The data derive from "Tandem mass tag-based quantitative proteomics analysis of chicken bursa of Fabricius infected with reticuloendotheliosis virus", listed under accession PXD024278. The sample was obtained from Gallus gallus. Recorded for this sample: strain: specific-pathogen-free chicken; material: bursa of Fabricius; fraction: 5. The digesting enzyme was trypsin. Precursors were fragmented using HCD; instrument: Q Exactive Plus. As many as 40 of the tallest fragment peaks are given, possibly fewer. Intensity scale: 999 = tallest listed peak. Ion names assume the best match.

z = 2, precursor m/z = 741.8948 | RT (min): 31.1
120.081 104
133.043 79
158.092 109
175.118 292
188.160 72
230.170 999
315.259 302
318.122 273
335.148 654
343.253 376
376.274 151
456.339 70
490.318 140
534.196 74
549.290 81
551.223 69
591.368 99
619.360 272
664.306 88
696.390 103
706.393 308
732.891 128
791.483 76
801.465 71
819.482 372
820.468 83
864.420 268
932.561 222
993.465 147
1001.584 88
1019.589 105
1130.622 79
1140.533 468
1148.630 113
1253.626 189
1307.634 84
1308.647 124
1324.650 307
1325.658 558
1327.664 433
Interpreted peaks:
175.118 → y1
335.148 → y2
551.223 → y4
664.306 → y5
864.420 → y7
993.465 → y8
1140.533 → y9
343.253 → b1
490.318 → b2
619.360 → b3
706.393 → b4
819.482 → b5
932.561 → b6
1019.589 → b7
1148.630 → b8
158.092 → y1-NH3
318.122 → y2-NH3
534.196 → y4-NH3
801.465 → b5-H2O
1001.584 → b7-H2O
1130.622 → b8-H2O
315.259 → a1
591.368 → a3
791.483 → a5
732.891 → prec-H2O^2+
120.081 → imm(F)
133.043 → imm(C(cam))
230.170 → tag ion
Match: (+229.16)-LFESLLSEC(+57.02)R
Confidence in the match: very strong, 99%
Modified residues: a TMT 6/10/11-plex tag on the N-terminus and carbamidomethylation on C9
Theoretical neutral mass: 1481.7751 Da
Mass error: -0.0 ppm
Neutral mass: 1481.775 Da